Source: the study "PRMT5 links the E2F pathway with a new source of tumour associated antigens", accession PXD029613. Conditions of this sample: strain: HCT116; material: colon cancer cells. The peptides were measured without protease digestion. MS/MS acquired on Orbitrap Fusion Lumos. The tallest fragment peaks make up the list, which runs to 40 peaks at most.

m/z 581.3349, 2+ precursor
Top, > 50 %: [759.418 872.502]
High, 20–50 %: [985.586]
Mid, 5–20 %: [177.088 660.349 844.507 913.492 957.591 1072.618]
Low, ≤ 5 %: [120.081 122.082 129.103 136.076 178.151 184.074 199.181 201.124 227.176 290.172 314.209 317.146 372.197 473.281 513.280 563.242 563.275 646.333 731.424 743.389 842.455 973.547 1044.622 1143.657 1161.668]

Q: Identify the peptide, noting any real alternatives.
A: REQVFVLISA 99%

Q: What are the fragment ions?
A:
Imm-F 120.081
y2 177.088
int LI-CO 199.181
int IS 201.124
int LI 227.176
y3 290.172
int LIS 314.209
b4 513.280
b5 660.349
a6 731.424
b6 759.418
a7 844.507
b7 872.502
a8 957.591
b8 985.586
a9 1044.622
b9 1072.618
p 1161.668
Further peaks fit a co-eluting peptide: RLFNDPVAMV [z=2] - b5 646.333, b6 743.389, b7 842.455, b8 913.492